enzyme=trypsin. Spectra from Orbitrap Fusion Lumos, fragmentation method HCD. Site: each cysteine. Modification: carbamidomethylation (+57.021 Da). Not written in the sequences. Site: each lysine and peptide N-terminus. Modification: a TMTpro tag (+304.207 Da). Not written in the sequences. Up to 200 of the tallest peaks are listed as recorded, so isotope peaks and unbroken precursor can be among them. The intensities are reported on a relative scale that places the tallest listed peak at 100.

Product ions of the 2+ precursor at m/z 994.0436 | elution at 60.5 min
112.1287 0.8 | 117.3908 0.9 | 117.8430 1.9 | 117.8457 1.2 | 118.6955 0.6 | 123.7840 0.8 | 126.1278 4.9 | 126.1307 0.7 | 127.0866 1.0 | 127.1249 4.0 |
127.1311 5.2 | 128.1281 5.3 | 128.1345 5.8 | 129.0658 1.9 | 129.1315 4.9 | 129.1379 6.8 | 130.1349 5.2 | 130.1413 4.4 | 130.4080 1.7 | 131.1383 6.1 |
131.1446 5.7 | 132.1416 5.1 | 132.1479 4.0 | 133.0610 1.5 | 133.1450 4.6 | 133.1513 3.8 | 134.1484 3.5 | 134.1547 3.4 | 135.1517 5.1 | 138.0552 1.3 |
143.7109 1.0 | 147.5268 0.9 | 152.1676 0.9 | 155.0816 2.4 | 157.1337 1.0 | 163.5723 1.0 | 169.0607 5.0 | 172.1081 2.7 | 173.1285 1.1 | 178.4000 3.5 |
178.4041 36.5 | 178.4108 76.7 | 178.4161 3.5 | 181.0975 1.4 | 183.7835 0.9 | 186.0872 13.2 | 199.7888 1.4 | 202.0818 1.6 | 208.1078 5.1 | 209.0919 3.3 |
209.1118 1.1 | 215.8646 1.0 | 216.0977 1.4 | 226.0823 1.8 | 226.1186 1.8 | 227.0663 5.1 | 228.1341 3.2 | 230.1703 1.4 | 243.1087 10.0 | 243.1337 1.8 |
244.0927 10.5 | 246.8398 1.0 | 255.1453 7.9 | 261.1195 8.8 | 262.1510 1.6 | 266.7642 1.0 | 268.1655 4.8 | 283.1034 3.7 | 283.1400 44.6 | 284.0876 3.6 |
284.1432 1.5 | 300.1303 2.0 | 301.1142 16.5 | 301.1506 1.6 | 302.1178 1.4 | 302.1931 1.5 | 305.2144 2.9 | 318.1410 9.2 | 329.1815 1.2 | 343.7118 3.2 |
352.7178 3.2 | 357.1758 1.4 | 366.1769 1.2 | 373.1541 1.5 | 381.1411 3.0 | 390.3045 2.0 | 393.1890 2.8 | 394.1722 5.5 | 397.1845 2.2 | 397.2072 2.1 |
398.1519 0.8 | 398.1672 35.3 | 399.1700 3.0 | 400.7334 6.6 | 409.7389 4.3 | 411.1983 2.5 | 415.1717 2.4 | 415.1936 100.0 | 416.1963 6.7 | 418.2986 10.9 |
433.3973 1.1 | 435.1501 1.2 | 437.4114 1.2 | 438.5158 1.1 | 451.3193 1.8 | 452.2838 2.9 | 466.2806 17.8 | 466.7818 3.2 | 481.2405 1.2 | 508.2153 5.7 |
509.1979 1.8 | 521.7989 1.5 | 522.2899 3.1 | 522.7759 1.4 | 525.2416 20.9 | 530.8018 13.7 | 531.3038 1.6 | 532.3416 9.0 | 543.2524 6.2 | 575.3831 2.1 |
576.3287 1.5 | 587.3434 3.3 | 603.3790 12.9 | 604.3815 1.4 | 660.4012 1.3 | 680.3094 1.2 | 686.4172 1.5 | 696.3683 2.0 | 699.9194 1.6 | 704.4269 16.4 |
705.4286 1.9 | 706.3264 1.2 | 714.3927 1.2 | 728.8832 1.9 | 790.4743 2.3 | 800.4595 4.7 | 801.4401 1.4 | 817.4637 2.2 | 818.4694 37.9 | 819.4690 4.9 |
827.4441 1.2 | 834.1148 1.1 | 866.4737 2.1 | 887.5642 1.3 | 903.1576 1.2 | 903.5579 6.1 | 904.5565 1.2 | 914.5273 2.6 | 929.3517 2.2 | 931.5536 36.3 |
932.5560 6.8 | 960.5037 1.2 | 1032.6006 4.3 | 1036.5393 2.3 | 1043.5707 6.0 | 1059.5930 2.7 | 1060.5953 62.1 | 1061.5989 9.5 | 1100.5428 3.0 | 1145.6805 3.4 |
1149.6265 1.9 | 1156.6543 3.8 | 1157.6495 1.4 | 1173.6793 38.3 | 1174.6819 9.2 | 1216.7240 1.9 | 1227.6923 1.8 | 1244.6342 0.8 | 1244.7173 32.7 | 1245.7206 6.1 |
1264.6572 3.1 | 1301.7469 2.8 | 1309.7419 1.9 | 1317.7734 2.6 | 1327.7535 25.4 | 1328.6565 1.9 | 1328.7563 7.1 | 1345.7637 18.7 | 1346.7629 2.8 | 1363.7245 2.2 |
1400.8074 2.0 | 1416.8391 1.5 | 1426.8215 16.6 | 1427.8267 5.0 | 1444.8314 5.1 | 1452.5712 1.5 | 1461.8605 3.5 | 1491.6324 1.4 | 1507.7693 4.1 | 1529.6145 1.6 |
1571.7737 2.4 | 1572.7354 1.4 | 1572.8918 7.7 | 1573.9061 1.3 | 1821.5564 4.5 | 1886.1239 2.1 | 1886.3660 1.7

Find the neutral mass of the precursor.
Applying (m/z − 1.00728) × 2 yields 1986.073 Da.

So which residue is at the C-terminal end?
Asparagine, N.

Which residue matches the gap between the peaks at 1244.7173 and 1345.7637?
The match is threonine (T): gap 101.0464, residue mass 101.0477.

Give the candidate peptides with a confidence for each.
LNATNIELATVQPGQN, very strong, 99%

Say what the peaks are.
126.1278 = tag reporter; 126.1307 = tag reporter; 127.0866 = int(PG-CO); 127.1249 = tag reporter; 127.1311 = tag reporter; 128.1281 = tag reporter; 128.1345 = tag reporter; 129.1315 = tag reporter; 129.1379 = tag reporter; 130.1349 = tag reporter; 130.1413 = tag reporter; 131.1383 = tag reporter; 131.1446 = tag reporter; 132.1416 = tag reporter; 132.1479 = tag reporter; 133.1450 = tag reporter; 133.1513 = tag reporter; 134.1484 = tag reporter; 134.1547 = tag reporter; 135.1517 = tag reporter; 155.0816 = int(PG); 186.0872 = int(NA); 216.0977 = int(TN); 226.1186 = int(QP); 228.1341 = int(NI); 243.1087 = y2-H2O; 243.1337 = int(IE); 244.0927 = y2-NH3; 261.1195 = y2; 283.1400 = int(QPG); 284.1432 = int(QPG) M+1; 300.1303 = y3-H2O; 301.1142 = y3-NH3; 302.1178 = y3-NH3 M+1; 305.2144 = tag ion; 318.1410 = y3; 329.1815 = int(TNI); 357.1758 = int(NIE); 390.3045 = a1; 397.1845 = y4-H2O; 398.1672 = y4-NH3; 399.1700 = y4-NH3 M+1; 411.1983 = int(QPGQ); 415.1936 = y4; 416.1963 = y4 M+1; 418.2986 = b1; 532.3416 = b2; 543.2524 = y5; 575.3831 = a3; 603.3790 = b3; 604.3815 = b3 M+1; 686.4172 = b4-H2O; 704.4269 = b4; 705.4286 = b4 M+1; 790.4743 = a5; 800.4595 = b5-H2O; 801.4401 = b5-NH3; 818.4694 = b5; 819.4690 = b5 M+1; 903.5579 = a6; 904.5565 = a6 M+1; 914.5273 = b6-NH3; 931.5536 = b6; 932.5560 = b6 M+1; 1032.6006 = a7; 1043.5707 = b7-NH3; 1060.5953 = b7; 1061.5989 = b7 M+1; 1145.6805 = a8; 1156.6543 = b8-NH3; 1157.6495 = b8-NH3 M+1; 1173.6793 = b8; 1174.6819 = b8 M+1; 1216.7240 = a9; 1227.6923 = b9-NH3; 1244.7173 = b9; 1245.7206 = b9 M+1; 1317.7734 = a10; 1327.7535 = b10-H2O; 1328.7563 = b10-H2O M+1; 1345.7637 = b10; 1346.7629 = b10 M+1; 1416.8391 = a11; 1426.8215 = b11-H2O; 1427.8267 = b11-H2O M+1; 1444.8314 = b11; 1572.8918 = b12; 1573.9061 = b12 M+1

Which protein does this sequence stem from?
Proteasome subunit alpha type-5 (PSMA5, P28066), residues 210 to 225.

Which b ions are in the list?
b1, b2, b3, b4, b5, b6, b7, b8, b9, b10, b11 and b12.

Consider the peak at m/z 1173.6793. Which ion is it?
You are looking at b8 at m/z 1173.6793, which corresponds to the first 8 residues (LNATNIEL), charge 1+.